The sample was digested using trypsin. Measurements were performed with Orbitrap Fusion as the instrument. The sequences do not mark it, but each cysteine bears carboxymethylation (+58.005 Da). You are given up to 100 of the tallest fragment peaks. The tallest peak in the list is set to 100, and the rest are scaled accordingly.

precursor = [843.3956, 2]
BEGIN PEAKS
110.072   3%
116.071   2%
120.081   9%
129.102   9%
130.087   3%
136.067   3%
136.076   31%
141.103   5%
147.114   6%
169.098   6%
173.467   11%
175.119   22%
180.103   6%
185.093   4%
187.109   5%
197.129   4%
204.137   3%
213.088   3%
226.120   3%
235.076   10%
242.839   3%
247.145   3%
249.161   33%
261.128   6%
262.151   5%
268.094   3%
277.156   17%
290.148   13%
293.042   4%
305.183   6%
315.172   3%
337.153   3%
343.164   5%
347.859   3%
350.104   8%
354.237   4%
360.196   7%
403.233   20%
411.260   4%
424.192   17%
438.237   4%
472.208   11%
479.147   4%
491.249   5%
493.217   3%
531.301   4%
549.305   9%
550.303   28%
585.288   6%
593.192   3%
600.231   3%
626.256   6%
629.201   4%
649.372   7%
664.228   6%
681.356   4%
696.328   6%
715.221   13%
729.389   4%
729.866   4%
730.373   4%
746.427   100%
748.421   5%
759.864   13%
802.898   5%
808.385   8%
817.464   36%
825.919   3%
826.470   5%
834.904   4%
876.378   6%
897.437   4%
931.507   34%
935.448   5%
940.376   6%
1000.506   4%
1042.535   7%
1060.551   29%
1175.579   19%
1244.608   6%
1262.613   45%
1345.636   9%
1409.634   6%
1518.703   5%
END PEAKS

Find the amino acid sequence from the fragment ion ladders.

The 2+ precursor ion, m/z 843.3956, has neutral mass 1684.777 Da.

Beginning at water plus a proton (19.018), read the y ions from the C-terminus:
y1 175.119: +156.101 = R
y2 290.148: +115.029 = D
y3 403.233: +113.085 = L/I
y4 550.303: +147.070 = F
y5 649.372: +99.069 = V
y6 746.427: +97.055 = P
y7 817.464: +71.037 = A
y8 931.507: +114.043 = N
y9 1060.551: +129.044 = E
y10 1175.579: +115.028 = D
y11 1262.613: +87.034 = S
y12 1409.634: +147.021 = M(+15.99)
Difference between MH+ and the last y ion: 276.15 = possibly L/I + Y (order not shown)

b ladder from the N-terminus, baseline proton = 1.007:
b2 277.156: +276.149 = possibly L/I + Y (order not shown)
b3 424.192: +147.036 = M(+15.99)
b5 626.256: +202.064 = possibly A + M, or D + S (order not shown)
b ion 940.376: +314.120 = possibly Q + W (order not shown)

That gives <276.149>M(ox)SDENAPVFLDR; these steps do not settle the rest. Mass does not tell L from I, so L stands for either.

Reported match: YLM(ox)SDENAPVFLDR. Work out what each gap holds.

YL accounts for the 276.149 gap (calc. 276.147).
The peptide's calculated mass is 1684.777 Da.

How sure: 99%
Ions assigned: F immonium = 120.081, Y immonium = 136.076, internal AP-28 = 141.103, internal AP = 169.098, y1 = 175.119, internal PV = 197.129, internal M(ox)S = 235.076, internal VF = 247.145, a2 = 249.161, internal LM(ox) = 261.128, b2 = 277.156, y2 = 290.148, internal M(ox)SD = 350.104, b3-64 = 360.196, y3 = 403.233, b3 = 424.192, internal M(ox)SDE = 479.147, b4-18 = 493.217, y4 = 550.303, b5 = 626.256, y5 = 649.372, y12-18^2 = 696.328, y6 = 746.427, y7 = 817.464, b8-64 = 876.378, y8 = 931.507, b8 = 940.376, y9-18 = 1042.535, y9 = 1060.551, y10 = 1175.579, y11-18 = 1244.608, y11 = 1262.613, y12 = 1409.634